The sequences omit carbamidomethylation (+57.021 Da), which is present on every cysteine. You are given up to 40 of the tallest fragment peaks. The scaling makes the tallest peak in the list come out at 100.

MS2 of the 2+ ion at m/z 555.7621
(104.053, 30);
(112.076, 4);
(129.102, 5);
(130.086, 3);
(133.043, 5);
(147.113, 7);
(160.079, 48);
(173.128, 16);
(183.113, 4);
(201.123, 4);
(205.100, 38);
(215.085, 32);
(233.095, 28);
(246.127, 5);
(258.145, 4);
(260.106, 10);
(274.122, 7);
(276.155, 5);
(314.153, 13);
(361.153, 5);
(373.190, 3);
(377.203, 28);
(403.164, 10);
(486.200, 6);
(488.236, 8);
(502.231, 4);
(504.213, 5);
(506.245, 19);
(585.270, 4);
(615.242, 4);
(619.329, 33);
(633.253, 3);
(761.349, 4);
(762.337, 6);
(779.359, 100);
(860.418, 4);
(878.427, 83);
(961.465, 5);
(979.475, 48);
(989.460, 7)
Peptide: MTVCLETEK, probability 99%
Modified residues: only the fixed ones
Formula: C45H79N11O17S2
Calculated monoisotopic mass: 1109.5097 Da
Error: -0.0 ppm
Intensity explained: 88%
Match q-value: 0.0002
Order not shown by the fragments: none
Labelled peaks: imm. M = 104.053 | y1-H2O = 129.102 | y1-NH3 = 130.086 | imm. C(cam) = 133.043 | y1 = 147.113 | internal TV-CO = 173.128 | internal TV-H2O = 183.113 | internal TV = 201.123 | a2 = 205.100 | b2-H2O = 215.085 | b2 = 233.095 | internal CL-CO = 246.127 | y2-H2O = 258.145 | internal VC = 260.106 | internal CL = 274.122 | y2 = 276.155 | b3-H2O = 314.153 | internal TVC = 361.153 | internal VCL = 373.190 | y3 = 377.203 | internal CLE = 403.164 | y4-H2O = 488.236 | internal VCLE = 502.231 | internal CLET = 504.213 | y4 = 506.245 | y5 = 619.329 | y6-H2O = 761.349 | y6-NH3 = 762.337 | y6 = 779.359 | y7-H2O = 860.418 | y7 = 878.427 | y8-H2O = 961.465 | y8 = 979.475

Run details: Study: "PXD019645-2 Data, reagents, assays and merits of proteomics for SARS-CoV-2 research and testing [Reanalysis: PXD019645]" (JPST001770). Enzyme used for proteolysis: trypsin. Spectrometer: Orbitrap Fusion Lumos.